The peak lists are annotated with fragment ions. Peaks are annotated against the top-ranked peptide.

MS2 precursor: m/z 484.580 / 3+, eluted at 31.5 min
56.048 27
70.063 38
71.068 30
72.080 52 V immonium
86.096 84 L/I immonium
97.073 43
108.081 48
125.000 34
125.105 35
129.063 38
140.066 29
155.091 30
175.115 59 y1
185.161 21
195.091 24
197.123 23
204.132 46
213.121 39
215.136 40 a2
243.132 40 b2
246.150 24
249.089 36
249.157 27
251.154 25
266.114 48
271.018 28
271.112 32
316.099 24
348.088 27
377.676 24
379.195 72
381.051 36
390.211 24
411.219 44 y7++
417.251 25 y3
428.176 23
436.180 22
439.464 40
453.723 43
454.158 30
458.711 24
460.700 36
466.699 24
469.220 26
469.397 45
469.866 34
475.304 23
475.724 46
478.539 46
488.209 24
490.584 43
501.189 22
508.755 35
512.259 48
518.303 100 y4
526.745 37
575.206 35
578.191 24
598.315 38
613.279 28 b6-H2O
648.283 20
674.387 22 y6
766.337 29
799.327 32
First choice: ELSAETM[Oxidation]GVTAK[Carbamyl]R [40%]

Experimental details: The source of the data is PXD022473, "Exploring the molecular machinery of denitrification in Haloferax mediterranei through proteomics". Biological source: Haloferax mediterranei ATCC 33500. Experimental condition: strain: R-4 (ATCC 33500); material: membrane fraction (detergent micelles); genotype: wild type; treatment: anaerobic with 50 mM nitrate (denitrifying); time: 6 days anaerobic incubation; medium: 20% salt water with 0.5% yeast extract; extract: Triton X-100 solubilised membrane proteins; method: reversed-phase peptide LC, positive ESI QTOF, Auto MS/MS. Digest: trypsin. The fragments were produced by CID.